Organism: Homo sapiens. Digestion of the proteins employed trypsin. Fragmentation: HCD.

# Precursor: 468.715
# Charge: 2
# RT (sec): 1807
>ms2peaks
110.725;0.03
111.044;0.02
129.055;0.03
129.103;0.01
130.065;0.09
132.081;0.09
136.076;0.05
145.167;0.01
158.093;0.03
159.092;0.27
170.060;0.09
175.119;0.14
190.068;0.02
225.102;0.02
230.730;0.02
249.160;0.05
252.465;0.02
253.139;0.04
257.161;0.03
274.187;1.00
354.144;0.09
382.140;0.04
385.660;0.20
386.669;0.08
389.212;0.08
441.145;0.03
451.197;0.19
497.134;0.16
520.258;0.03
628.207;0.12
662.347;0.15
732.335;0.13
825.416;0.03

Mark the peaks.
175.119: y1, 274.187: y2, 389.212: y3, 520.258: y4, 158.093: y1-NH3, 257.161: y2-NH3, 732.335: y6-H2O, 159.092: immonium W

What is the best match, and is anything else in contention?
WETMDVR, probability 98%

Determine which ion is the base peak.
The signal at m/z 274.187 corresponds to y2, namely the last 2 residues (VR), charge 1+.

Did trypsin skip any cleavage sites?
No missed sites.

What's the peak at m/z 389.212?
m/z 389.212 is y3: the last 3 residues (DVR), charge 1+.

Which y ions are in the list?
y1, y2, y3 and y4.